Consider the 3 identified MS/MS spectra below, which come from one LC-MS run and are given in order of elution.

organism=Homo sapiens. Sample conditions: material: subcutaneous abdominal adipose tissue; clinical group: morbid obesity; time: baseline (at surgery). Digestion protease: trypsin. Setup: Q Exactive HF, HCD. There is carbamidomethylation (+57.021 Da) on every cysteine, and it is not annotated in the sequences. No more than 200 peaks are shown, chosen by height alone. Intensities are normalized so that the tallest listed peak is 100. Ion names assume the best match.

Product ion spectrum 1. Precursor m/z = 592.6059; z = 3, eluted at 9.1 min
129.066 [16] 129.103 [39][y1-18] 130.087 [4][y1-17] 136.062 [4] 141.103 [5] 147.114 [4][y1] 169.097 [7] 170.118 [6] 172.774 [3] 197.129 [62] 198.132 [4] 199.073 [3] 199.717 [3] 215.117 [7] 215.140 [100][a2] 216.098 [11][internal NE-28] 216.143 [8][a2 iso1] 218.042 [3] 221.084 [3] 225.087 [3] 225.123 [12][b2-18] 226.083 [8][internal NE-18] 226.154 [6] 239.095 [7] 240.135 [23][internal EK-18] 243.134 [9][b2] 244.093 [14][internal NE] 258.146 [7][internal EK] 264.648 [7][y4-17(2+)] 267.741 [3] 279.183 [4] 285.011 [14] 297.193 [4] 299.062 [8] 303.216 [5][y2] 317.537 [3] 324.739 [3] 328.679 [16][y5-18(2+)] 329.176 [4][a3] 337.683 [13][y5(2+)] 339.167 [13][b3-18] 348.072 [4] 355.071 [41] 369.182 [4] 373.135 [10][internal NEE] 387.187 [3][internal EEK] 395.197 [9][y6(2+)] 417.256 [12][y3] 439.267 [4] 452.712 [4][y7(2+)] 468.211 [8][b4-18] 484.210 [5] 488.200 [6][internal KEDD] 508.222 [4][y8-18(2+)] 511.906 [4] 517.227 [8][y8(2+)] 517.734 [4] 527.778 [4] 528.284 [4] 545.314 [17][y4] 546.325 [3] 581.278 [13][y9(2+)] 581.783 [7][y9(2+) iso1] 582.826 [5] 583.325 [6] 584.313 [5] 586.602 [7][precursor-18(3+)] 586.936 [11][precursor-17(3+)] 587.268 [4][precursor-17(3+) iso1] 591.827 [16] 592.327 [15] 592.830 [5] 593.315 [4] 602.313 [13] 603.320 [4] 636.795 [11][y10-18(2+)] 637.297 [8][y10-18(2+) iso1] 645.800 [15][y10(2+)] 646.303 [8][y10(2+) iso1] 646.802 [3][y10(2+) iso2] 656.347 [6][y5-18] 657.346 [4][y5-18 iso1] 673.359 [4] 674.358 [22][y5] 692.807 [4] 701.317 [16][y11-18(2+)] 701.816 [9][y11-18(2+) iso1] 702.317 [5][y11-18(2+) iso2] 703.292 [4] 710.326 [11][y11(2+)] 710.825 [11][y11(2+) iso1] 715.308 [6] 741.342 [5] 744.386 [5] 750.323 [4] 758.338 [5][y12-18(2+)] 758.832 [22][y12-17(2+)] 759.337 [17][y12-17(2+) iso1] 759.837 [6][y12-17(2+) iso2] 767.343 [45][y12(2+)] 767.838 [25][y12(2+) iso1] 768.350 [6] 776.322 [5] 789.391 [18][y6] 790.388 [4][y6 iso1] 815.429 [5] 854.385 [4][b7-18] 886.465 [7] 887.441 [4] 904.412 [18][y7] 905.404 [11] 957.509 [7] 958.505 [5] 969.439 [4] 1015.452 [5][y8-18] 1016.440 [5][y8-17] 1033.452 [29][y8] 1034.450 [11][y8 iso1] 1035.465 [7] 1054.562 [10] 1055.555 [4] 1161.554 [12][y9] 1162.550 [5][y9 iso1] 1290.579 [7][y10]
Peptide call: EINEEKEDDEQNRK, probability 99%
Mass error: -0.6 ppm
Neutral mass: 1774.796 Da

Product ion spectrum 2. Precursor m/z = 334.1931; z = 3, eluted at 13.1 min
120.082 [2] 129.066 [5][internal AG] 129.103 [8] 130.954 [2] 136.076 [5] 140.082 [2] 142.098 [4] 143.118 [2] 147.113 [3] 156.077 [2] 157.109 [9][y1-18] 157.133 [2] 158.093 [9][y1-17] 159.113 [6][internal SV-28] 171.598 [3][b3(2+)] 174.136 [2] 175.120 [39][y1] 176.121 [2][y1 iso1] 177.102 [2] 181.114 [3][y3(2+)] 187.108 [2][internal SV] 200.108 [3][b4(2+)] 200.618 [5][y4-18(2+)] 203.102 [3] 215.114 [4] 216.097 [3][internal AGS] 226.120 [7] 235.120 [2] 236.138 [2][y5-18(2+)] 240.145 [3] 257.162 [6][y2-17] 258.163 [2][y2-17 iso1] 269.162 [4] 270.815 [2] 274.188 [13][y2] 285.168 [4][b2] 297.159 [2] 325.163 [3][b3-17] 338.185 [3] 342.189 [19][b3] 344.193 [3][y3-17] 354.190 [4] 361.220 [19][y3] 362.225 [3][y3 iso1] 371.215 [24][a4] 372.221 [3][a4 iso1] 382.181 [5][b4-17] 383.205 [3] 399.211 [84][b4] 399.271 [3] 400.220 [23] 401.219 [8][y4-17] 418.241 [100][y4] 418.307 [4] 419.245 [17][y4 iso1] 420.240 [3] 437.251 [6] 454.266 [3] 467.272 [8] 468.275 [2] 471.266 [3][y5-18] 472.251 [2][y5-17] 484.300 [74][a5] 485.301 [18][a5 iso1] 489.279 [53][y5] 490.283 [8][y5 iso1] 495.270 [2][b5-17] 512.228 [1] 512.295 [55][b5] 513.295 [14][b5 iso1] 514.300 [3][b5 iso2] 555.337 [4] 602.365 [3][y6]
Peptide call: RQGGLAGSVR, probability 99%
Mass error: +0.1 ppm
Neutral mass: 999.557 Da

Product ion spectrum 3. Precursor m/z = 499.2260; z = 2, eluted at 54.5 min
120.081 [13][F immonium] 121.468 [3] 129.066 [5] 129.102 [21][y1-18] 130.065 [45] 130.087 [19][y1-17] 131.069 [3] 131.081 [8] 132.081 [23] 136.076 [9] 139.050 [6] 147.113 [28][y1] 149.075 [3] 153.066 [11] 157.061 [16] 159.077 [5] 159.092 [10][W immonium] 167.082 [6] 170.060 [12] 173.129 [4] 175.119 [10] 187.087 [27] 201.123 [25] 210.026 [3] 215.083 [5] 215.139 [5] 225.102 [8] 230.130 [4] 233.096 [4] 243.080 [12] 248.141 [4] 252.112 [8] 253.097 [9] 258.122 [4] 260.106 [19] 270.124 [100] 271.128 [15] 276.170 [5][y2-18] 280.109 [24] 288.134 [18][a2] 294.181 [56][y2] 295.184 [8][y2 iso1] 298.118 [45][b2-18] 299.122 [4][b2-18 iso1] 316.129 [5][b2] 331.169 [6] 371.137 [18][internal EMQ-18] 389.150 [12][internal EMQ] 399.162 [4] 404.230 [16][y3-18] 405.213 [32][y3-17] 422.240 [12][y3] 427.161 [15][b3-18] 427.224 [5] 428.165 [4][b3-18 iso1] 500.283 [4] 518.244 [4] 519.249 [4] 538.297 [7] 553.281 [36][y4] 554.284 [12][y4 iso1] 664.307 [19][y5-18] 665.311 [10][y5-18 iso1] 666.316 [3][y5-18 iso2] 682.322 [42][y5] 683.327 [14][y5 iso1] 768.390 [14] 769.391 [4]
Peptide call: EWEMQFK, probability 99%
Mass error: -0.1 ppm
Neutral mass: 996.437 Da